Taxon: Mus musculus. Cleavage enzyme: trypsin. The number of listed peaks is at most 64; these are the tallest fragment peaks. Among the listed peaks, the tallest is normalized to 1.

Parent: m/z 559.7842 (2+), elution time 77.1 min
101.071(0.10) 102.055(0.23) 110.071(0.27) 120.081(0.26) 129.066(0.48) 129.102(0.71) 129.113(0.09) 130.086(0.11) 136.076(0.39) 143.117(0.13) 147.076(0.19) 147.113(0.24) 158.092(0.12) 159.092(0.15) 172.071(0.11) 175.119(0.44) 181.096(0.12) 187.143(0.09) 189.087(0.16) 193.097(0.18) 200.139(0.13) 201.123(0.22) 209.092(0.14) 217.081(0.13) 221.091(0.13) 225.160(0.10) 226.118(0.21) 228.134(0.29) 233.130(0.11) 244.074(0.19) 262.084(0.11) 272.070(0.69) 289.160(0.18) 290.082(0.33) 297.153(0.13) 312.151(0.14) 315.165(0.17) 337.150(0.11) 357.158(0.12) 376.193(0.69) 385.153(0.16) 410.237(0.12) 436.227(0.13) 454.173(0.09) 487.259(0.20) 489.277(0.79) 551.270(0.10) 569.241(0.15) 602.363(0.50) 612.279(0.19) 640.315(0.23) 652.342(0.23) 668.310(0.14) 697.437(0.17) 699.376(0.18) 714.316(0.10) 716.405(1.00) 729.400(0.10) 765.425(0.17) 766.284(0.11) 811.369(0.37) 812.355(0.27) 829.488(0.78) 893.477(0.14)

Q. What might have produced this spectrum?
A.
* EC[Carbamidomethyl]LNLLSNR [99%]

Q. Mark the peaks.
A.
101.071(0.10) [n/a] 102.055(0.23) [a1] 110.071(0.27) [n/a] 120.081(0.26) [n/a] 129.066(0.48) [n/a] 129.102(0.71) [n/a] 129.113(0.09) [imm(R)] 130.086(0.11) [n/a] 136.076(0.39) [n/a] 143.117(0.13) [n/a] 147.076(0.19) [n/a] 147.113(0.24) [n/a] 158.092(0.12) [y1-NH3] 159.092(0.15) [n/a] 172.071(0.11) [n/a] 175.119(0.44) [y1] 181.096(0.12) [n/a] 187.143(0.09) [n/a] 189.087(0.16) [n/a] 193.097(0.18) [n/a] 200.139(0.13) [LN-CO internal] 201.123(0.22) [LS internal] 209.092(0.14) [n/a] 217.081(0.13) [n/a] 221.091(0.13) [n/a] 225.160(0.10) [n/a] 226.118(0.21) [n/a] 228.134(0.29) [LN internal] 233.130(0.11) [n/a] 244.074(0.19) [n/a] 262.084(0.11) [a2] 272.070(0.69) [b2-H2O] 289.160(0.18) [y2] 290.082(0.33) [b2] 297.153(0.13) [LSN-H2O internal] 312.151(0.14) [n/a] 315.165(0.17) [LSN internal] 337.150(0.11) [n/a] 357.158(0.12) [n/a] 376.193(0.69) [y3] 385.153(0.16) [b3-H2O] 410.237(0.12) [n/a] 436.227(0.13) [n/a] 454.173(0.09) [n/a] 487.259(0.20) [n/a] 489.277(0.79) [y4] 551.270(0.10) [precursor-NH3(2+)] 569.241(0.15) [n/a] 602.363(0.50) [y5] 612.279(0.19) [b5-H2O] 640.315(0.23) [n/a] 652.342(0.23) [n/a] 668.310(0.14) [n/a] 697.437(0.17) [n/a] 699.376(0.18) [y6-NH3] 714.316(0.10) [n/a] 716.405(1.00) [y6] 729.400(0.10) [n/a] 765.425(0.17) [n/a] 766.284(0.11) [n/a] 811.369(0.37) [n/a] 812.355(0.27) [n/a] 829.488(0.78) [y7] 893.477(0.14) [n/a]

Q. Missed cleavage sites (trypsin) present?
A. Zero missed sites.

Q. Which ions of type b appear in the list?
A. b2.

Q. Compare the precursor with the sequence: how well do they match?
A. Since the calculated m/z is 559.7848, the error works out to -1.0 ppm.